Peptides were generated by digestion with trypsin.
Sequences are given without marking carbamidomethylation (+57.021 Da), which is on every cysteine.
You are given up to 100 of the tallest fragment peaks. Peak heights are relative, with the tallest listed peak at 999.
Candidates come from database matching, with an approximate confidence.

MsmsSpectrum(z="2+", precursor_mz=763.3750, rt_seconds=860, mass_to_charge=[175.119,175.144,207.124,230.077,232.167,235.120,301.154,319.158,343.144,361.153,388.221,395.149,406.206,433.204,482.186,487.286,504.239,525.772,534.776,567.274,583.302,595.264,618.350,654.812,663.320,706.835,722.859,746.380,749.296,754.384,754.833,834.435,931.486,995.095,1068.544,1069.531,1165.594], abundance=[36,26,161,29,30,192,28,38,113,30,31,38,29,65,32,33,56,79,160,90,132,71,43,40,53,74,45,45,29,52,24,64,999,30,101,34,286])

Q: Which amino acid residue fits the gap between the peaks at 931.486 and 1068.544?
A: A difference of 137.058 is observed; it matches histidine (H), residue mass 137.059.

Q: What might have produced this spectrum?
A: LSCPHPSEVLGSSR [near certain, 99%]

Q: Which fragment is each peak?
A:
- 175.119: y1+
- 207.124: int PH-CO
- 235.120: int PH
- 343.144: b3-H2O+
- 361.153: b3+
- 395.149: int CPH
- 406.206: y4+
- 482.186: int SCPH
- 504.239: b9++
- 525.772: y10-H2O++
- 534.776: y10++
- 567.274: a5+
- 583.302: y11++
- 595.264: b5+
- 618.350: y6+
- 654.812: y12-NH3++
- 663.320: y12++
- 706.835: y13++
- 834.435: y8+
- 931.486: y9+
- 1068.544: y10+
- 1165.594: y11+

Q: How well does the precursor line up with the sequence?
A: By calculation the m/z is 763.3750, which means an error of 0.0 ppm.

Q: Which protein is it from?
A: Glutathione peroxidase (M3XQA0, Mustela putorius), residues 154 to 167 (shared; other genes: 1).

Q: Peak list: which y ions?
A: y1, y4, y6, y8, y9, y10, y11, y12 and y13.